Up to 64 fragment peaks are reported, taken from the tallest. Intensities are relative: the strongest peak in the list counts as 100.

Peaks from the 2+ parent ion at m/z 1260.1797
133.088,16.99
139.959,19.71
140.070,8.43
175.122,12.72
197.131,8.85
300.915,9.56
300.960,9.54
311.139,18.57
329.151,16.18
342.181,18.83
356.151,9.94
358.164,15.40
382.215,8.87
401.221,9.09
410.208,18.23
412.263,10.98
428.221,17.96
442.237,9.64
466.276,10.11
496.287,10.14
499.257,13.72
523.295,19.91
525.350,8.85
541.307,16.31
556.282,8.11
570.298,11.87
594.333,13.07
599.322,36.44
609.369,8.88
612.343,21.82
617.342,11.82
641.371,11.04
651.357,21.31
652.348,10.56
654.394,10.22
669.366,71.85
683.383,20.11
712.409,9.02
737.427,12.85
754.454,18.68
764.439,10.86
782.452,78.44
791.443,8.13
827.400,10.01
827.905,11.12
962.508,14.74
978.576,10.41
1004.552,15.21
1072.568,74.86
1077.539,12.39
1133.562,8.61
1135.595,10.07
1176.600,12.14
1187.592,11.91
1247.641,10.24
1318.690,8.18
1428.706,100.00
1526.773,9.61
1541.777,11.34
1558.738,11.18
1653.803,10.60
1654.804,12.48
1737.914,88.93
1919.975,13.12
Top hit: EQAVLAGIPVIPGSN(deam)GPVSDLEEVK
How sure: tentative
Assignments:
PV internal 197.131
b3-H2O 311.139
b3 329.151
DLE internal 358.164
b4-H2O 410.208
QAVL internal 412.263
b4 428.221
b5-H2O 523.295
b5 541.307
b6-H2O 594.333
b6 612.343
a7 641.371
b7-H2O 651.357
b7 669.366
a8 754.454
b8-H2O 764.439
b8 782.452
b10 978.576
y10 1072.568
y11 1187.592
y14 1428.706
y17 1737.914

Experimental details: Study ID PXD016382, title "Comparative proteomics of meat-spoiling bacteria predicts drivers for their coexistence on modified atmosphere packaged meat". Sample details: material: bacterial cells; medium: meat simulation medium; time: exponential growth phase. Cleavage enzyme: trypsin. MS2 spectra: HCD, acquired on Q Exactive HF-X.